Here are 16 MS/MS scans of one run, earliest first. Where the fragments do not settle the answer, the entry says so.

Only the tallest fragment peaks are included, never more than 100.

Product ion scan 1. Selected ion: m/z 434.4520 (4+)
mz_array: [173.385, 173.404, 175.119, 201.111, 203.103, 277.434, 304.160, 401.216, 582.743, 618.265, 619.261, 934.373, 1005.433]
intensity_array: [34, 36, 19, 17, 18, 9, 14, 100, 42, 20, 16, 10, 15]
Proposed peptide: TEEDGMHHLGGAVPER (prob. 90%)
Ions assigned: 401.216 = y(3), 582.743 = b(11)^2, 618.265 = b(12)^2, 175.119 = y(1), 203.103 = a(2), 201.111 = y(3)^2, 304.160 = y(2)

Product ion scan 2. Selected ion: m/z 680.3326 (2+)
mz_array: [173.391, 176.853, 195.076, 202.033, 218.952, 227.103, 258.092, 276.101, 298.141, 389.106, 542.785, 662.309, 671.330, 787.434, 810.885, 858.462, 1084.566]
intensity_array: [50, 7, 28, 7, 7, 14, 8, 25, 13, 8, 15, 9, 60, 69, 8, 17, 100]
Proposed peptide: QM[Oxidation]PEAPSLANSAK (prob. 90%)
Ions assigned: 1084.566 = y(11), 787.434 = y(8), 671.330 = prec-H2O^2, 276.101 = b(2), 858.462 = y(9), 542.785 = y(11)^2, 227.103 = int. PE, 298.141 = int. PEA, 258.092 = b(2)-H2O

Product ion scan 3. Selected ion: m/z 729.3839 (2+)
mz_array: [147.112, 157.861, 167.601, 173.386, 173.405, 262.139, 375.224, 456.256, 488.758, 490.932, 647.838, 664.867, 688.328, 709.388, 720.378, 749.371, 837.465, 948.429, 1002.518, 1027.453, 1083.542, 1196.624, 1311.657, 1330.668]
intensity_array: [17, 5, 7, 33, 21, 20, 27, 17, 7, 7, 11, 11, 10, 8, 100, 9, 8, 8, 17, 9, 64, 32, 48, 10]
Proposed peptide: EAVRPGVSTADLDK (prob. 90%)
Ions assigned: 720.378 = prec-H2O^2, 1083.542 = b(11), 1311.657 = b(13), 1196.624 = b(12), 375.224 = y(3), 262.139 = y(2), 1002.518 = y(10), 147.112 = y(1), 456.256 = b(4), 664.867 = y(13)^2, 749.371 = y(7), 709.388 = b(7)

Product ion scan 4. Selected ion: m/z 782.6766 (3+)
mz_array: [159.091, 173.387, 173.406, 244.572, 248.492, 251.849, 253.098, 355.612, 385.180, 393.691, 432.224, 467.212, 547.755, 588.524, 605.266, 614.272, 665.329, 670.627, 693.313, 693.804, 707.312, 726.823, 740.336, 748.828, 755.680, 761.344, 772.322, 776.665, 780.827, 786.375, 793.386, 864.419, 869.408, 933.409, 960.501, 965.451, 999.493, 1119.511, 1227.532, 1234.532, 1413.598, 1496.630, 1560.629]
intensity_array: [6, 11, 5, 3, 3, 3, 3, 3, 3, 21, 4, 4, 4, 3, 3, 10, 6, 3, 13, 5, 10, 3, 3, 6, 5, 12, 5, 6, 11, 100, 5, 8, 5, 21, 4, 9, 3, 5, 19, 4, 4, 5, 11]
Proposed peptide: IGEVHEGAATM[Oxidation]DWM[Oxidation]PQEQER (prob. 90%)
Ions assigned: 786.375 = y(6), 393.691 = y(6)^2, 933.409 = y(7), 1227.532 = b(12), 761.344 = prec-CH4SO^3, 1560.629 = b(14), 780.827 = b(14)^2, 614.272 = b(12)^2, 707.312 = b(13)^2, 965.451 = b(10), 864.419 = b(9), 159.091 = imm W, 776.665 = prec-H2O^3, 665.329 = b(6), 793.386 = b(8), 869.408 = y(7)-CH4SO, 1234.532 = y(9), 432.224 = y(3), 1413.598 = b(13), 467.212 = y(7)^2, 547.755 = b(11)-H2O^2, 605.266 = b(12)-H2O^2, 385.180 = y(6)-NH3^2

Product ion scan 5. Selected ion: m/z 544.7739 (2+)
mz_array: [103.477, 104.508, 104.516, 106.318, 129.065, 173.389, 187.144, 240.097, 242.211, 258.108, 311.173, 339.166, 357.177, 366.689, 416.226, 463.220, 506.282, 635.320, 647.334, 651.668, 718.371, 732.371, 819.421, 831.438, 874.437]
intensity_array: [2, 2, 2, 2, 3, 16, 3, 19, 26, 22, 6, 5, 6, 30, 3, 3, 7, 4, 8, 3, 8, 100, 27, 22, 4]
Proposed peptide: EQVPESLMR (prob. 99%)
Ions assigned: 732.371 = y(6), 366.689 = y(6)^2, 831.438 = y(7), 258.108 = b(2), 240.097 = b(2)-H2O, 506.282 = y(4), 357.177 = b(3), 339.166 = b(3)-H2O, 635.320 = y(5), 416.226 = y(7)^2

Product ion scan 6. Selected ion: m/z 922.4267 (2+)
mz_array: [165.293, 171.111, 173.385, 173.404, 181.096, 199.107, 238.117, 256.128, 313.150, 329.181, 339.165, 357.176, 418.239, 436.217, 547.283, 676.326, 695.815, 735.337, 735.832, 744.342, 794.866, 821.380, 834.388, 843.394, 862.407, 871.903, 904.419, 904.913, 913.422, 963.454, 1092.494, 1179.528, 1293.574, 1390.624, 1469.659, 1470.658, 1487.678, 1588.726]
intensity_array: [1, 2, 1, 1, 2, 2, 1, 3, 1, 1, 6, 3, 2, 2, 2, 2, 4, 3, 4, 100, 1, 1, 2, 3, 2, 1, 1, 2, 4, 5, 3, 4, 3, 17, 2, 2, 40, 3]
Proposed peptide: TGPTPPNSETWEEATAR (prob. 99%)
Ions assigned: 744.342 = y(13)^2, 1487.678 = y(13), 1390.624 = y(12), 339.165 = b(4)-H2O, 963.454 = y(8), 1179.528 = y(10), 695.815 = y(12)^2, 735.832 = y(13)-NH3^2, 913.422 = prec-H2O^2, 357.176 = b(4), 1293.574 = y(11), 735.337 = b(8)-NH3, 1588.726 = y(14), 1092.494 = y(9), 843.394 = y(15)^2, 256.128 = b(3), 181.096 = int. PT-H2O, 199.107 = int. PT, 862.407 = y(7), 1470.658 = y(13)-NH3, 171.111 = int. PT-CO, 436.217 = b(5)-H2O, 1469.659 = y(13)-H2O, 418.239 = y(4), 547.283 = y(5), 676.326 = y(6), 834.388 = y(15)-H2O^2, 871.903 = y(16)^2, 238.117 = b(3)-H2O, 329.181 = a(4), 794.866 = y(14)^2

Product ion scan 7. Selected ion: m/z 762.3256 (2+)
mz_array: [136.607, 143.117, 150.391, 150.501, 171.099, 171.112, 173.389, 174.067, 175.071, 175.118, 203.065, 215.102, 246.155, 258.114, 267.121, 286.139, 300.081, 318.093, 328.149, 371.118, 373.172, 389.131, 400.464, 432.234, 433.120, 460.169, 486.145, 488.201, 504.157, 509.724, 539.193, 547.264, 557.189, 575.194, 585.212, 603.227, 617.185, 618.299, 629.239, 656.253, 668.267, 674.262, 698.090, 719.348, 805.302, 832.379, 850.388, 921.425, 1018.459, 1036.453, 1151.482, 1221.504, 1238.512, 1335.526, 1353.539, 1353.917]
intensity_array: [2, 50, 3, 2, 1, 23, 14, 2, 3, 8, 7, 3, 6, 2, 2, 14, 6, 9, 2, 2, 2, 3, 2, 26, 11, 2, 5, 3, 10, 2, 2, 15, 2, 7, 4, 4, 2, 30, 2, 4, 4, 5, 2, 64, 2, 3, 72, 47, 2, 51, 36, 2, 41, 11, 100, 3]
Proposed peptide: AVDSDDAMTADWAR (prob. 99%)
Ions assigned: 1353.539 = y(12), 850.388 = y(7), 719.348 = y(6), 1036.453 = y(9), 143.117 = a(2), 921.425 = y(8), 1238.512 = y(11), 1151.482 = y(10), 618.299 = y(5), 432.234 = y(3), 171.112 = b(2), 547.264 = y(4), 286.139 = b(3), 433.120 = int. DSDD, 1335.526 = y(12)-H2O, 318.093 = int. DSD, 175.118 = y(1), 203.065 = int. DS, 300.081 = int. DSD-H2O, 246.155 = y(2), 674.262 = b(7), 668.267 = y(12)-H2O^2, 603.227 = b(6), 656.253 = b(7)-H2O, 585.212 = b(6)-H2O, 832.379 = y(7)-H2O, 389.131 = int. SDDA, 175.071 = int. DS-CO, 215.102 = int. VD, 488.201 = b(5), 805.302 = b(8), 373.172 = b(4), 509.724 = y(9)-H2O^2

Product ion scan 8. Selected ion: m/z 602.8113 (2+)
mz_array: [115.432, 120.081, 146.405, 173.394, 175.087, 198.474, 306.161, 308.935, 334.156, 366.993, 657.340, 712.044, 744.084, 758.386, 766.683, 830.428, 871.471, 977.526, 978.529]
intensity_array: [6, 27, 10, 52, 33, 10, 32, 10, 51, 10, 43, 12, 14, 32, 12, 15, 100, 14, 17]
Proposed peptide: FWITPHFEK (prob. 90%)
Ions assigned: 871.471 = y(7), 334.156 = b(2), 657.340 = y(5), 306.161 = a(2), 758.386 = y(6), 120.081 = imm F

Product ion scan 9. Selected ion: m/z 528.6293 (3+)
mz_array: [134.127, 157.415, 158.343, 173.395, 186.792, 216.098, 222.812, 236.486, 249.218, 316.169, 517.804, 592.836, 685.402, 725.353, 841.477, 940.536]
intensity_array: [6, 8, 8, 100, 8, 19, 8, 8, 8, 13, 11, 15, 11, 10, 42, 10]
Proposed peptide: TNLAMLVPTRPGWK (prob. 90%)
Ions assigned: 841.477 = y(7), 216.098 = b(2), 592.836 = y(10)^2, 316.169 = y(2)-NH3, 940.536 = y(8)

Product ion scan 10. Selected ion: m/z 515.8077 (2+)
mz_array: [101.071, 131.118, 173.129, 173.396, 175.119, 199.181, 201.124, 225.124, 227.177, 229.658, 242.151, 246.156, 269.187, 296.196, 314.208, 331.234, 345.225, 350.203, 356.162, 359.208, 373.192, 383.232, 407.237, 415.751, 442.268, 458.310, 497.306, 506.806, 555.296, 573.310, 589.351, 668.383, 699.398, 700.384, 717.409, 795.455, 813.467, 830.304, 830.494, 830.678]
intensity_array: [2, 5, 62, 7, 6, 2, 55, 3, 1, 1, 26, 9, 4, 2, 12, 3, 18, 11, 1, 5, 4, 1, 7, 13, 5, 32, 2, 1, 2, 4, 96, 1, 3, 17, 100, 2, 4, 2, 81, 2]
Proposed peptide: SLLQMIVAR (prob. 99%)
Ions assigned: 717.409 = y(6), 589.351 = y(5), 830.494 = y(7), 173.129 = a(2), 201.124 = b(2), 458.310 = y(4), 242.151 = int. LQ, 345.225 = y(3), 700.384 = y(6)-NH3, 415.751 = y(7)^2, 314.208 = b(3), 246.156 = y(2), 407.237 = y(7)-NH3^2, 175.119 = y(1), 442.268 = b(4), 359.208 = y(6)^2, 813.467 = y(7)-NH3, 573.310 = b(5), 373.192 = int. LQM, 101.071 = imm Q, 199.181 = int. LL-CO, 555.296 = b(5)-H2O, 296.196 = b(3)-H2O, 506.806 = prec-H2O^2, 229.658 = y(4)^2, 668.383 = b(6)-H2O, 227.177 = int. LL

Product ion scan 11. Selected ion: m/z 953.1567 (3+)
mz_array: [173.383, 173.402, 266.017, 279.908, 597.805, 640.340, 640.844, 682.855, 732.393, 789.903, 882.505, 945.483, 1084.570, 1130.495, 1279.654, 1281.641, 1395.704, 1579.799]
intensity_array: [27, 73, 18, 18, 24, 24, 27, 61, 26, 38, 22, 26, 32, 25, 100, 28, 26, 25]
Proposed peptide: VTHTLHVDSFGLGVDPVTGMLYVTNGK (prob. 60%)
Ions assigned: 1279.654 = y(12), 682.855 = b(13)^2, 789.903 = b(15)^2, 640.844 = y(12)^2 13C, 732.393 = b(14)^2, 640.340 = y(12)^2, 597.805 = b(11)^2

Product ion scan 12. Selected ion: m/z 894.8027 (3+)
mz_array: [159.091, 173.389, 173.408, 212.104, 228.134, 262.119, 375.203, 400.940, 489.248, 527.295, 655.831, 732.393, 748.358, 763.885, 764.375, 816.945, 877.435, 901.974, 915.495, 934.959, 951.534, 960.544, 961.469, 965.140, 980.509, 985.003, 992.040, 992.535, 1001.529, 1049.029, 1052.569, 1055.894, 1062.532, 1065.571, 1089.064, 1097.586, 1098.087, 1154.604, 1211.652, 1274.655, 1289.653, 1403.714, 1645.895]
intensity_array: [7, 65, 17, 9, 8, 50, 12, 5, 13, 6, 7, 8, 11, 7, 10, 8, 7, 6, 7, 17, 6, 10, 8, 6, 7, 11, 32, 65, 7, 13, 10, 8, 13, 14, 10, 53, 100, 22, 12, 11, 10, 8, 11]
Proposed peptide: FNINPNPGAILELNLTSM[Oxidation]SITHAAK (prob. 90%)
Ions assigned: 1098.087 = y(21)^2 13C, 992.535 = y(19)^2 13C, 1097.586 = y(21)^2, 262.119 = b(2), 992.040 = y(19)^2, 1154.604 = y(22)^2, 1062.532 = y(10), 489.248 = b(4), 375.203 = b(3), 1289.653 = y(12), 1089.064 = y(21)-NH3^2, 961.469 = y(9), 527.295 = y(5)

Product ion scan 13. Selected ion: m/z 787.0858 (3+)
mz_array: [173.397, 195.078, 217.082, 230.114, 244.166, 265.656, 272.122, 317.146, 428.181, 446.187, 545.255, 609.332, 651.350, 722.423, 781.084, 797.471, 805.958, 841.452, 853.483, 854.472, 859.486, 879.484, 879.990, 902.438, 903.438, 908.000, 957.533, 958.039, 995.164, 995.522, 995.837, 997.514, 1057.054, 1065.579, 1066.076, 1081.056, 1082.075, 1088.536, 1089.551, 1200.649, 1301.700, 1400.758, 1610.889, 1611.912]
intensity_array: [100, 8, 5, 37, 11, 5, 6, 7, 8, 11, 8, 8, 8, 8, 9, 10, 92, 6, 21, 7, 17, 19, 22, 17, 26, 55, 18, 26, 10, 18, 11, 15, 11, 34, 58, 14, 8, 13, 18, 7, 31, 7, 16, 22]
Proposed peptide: TQSEVGFPLVTNQVHLSLFSR (prob. 99%)
Ions assigned: 805.958 = y(14)^2, 1066.076 = y(19)^2 13C, 908.000 = y(16)^2, 230.114 = b(2), 1065.579 = y(19)^2, 1301.700 = y(11), 958.039 = y(17)^2 13C, 879.990 = y(15)^2 13C, 879.484 = y(15)^2, 957.533 = y(17)^2, 859.486 = y(7), 1610.889 = y(14), 1057.054 = y(19)-NH3^2, 446.187 = b(4), 781.084 = prec-H2O^3, 609.332 = y(5), 428.181 = b(4)-H2O, 545.255 = b(5), 722.423 = y(6), 651.350 = y(11)^2, 1400.758 = y(12), 317.146 = b(3), 1200.649 = y(10), 841.452 = y(7)-H2O, 217.082 = int. SE

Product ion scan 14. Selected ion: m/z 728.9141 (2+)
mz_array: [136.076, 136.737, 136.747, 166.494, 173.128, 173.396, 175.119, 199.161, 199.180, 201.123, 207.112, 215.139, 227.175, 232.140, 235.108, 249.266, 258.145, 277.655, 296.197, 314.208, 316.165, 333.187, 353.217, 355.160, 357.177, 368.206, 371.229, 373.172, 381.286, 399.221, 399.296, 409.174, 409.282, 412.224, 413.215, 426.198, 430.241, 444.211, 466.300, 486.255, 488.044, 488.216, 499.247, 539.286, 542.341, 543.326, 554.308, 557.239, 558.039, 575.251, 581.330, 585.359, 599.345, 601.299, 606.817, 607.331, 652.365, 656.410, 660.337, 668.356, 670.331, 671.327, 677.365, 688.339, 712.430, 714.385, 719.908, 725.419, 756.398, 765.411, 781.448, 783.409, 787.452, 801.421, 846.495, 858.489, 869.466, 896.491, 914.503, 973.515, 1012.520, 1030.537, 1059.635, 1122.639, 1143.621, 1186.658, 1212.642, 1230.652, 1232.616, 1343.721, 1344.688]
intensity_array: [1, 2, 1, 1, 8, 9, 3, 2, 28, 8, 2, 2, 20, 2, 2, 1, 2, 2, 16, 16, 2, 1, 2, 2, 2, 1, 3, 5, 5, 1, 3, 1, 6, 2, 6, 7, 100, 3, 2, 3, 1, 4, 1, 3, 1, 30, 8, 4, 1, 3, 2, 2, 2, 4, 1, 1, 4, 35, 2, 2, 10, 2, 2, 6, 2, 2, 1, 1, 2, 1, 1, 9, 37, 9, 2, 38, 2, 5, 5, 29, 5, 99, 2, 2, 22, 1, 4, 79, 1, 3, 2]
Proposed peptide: LLSLGDAMLIPTGR (prob. 99%)
Ions assigned: 430.241 = y(4), 1030.537 = y(10), 1230.652 = y(12), 858.489 = y(8), 787.452 = y(7), 656.410 = y(6), 543.326 = y(5), 973.515 = y(9), 199.180 = a(2), 1143.621 = y(11), 227.175 = b(2), 314.208 = b(3), 296.197 = b(3)-H2O, 783.409 = b(8)-H2O, 801.421 = b(8), 173.128 = int. LS-CO, 201.123 = int. LS, 413.215 = y(4)-NH3, 409.282 = b(4)-H2O, 373.172 = int. SLGD, 1012.520 = y(10)-H2O, 914.503 = b(9), 896.491 = b(9)-H2O, 1212.642 = y(12)-H2O, 652.365 = b(7)-H2O, 371.229 = int. LSLG, 175.119 = y(1), 599.345 = b(6), 357.177 = int. LGDA, 466.300 = b(5)-H2O, 258.145 = int. SLG, 581.330 = b(6)-H2O, 232.140 = y(2), 316.165 = y(3)-NH3, 333.187 = y(3), 719.908 = prec-H2O^2

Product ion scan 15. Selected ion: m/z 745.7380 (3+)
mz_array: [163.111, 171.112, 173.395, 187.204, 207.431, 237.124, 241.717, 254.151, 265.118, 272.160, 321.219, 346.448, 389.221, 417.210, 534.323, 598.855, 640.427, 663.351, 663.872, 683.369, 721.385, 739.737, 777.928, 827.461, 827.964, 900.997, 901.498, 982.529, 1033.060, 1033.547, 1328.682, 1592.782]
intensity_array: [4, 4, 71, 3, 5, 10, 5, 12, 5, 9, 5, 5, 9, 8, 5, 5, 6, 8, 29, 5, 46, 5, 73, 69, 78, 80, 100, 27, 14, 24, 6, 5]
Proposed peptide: GLTYFVLDMQAAGVEVRPLR (prob. 90%)
Ions assigned: 901.498 = y(16)^2 13C, 900.997 = y(16)^2, 827.964 = y(15)^2 13C, 777.928 = y(14)^2, 827.461 = y(15)^2, 721.385 = y(13)^2, 663.872 = y(12)^2, 982.529 = y(17)^2, 1033.060 = y(18)^2, 254.151 = b(3)-H2O, 237.124 = int. TY-CO, 272.160 = b(3), 663.351 = b(6)-H2O, 417.210 = b(4)-H2O, 640.427 = y(5), 739.737 = prec-H2O^3, 265.118 = int. TY, 534.323 = y(10)^2, 171.112 = b(2)

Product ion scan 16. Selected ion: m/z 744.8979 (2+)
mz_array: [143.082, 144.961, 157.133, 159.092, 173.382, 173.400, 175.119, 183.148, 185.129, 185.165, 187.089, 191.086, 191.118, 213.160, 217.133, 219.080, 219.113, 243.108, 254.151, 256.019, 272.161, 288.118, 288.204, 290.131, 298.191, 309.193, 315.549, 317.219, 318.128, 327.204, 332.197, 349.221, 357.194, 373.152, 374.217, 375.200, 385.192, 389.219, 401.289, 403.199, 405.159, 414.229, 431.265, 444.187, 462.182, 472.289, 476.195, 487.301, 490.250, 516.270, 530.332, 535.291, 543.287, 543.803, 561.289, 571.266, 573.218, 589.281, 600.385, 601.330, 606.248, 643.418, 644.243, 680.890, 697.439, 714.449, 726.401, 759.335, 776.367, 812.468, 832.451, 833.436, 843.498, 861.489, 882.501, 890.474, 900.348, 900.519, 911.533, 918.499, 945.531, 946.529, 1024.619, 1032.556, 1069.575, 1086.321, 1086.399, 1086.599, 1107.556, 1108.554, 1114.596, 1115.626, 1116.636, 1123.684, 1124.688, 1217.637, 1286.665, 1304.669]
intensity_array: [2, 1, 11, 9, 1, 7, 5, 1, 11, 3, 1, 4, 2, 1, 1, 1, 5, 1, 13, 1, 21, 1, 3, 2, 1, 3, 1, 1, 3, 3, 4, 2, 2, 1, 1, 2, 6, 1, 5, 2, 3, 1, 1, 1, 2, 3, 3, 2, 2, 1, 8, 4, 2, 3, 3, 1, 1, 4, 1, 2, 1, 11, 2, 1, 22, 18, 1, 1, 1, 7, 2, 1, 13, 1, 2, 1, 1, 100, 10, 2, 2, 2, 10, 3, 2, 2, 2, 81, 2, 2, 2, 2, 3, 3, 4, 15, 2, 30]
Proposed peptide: ALSMWGEALELLR (prob. 99%)
Ions assigned: 900.519 = y(8), 1086.599 = y(9), 1304.669 = y(11), 272.161 = b(3), 714.449 = y(6), 1217.637 = y(10), 843.498 = y(7), 254.151 = b(3)-H2O, 157.133 = a(2), 643.418 = y(5), 185.129 = b(2), 159.092 = imm W, 530.332 = y(4), 385.192 = b(4)-H2O, 401.289 = y(3), 175.119 = y(1), 589.281 = b(5), 191.086 = int. SM-CO, 535.291 = y(9)-NH3^2, 288.204 = y(2), 543.803 = y(9)^2, 318.128 = int. MW, 561.289 = a(5), 405.159 = int. SMW, 882.501 = y(8)-H2O, 290.131 = int. MW-CO, 403.199 = b(4), 1286.665 = y(11)-H2O, 1069.575 = y(9)-NH3, 349.221 = y(6)-NH3^2, 462.182 = int. SMWG, 444.187 = int. WGEA, 373.152 = int. WGE, 571.266 = b(5)-H2O, 219.080 = int. SM
Likely co-fragmented peptide: FAIVASEFNQVIVDPLLAGAR (3+, m/z 744.08): 219.113 = b(2), 332.197 = b(3), 374.217 = y(4), 431.265 = b(4), 487.301 = y(5), 600.385 = y(6), 697.439 = y(7), 812.468 = y(8), 911.533 = y(9), 1024.619 = y(10), 1107.556 = b(10), 1123.684 = y(11)

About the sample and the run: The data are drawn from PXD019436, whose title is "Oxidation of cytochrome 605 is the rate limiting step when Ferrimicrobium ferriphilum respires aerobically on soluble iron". This sample is of Ferrimicrobium acidiphilum DSM 19497 origin. Experimental condition: run type: fraction series; strain: DSM 19497; material: cells; fraction: basic reverse phase fraction 04. enzyme=trypsin. Data were collected with HCD fragmentation on Orbitrap Fusion.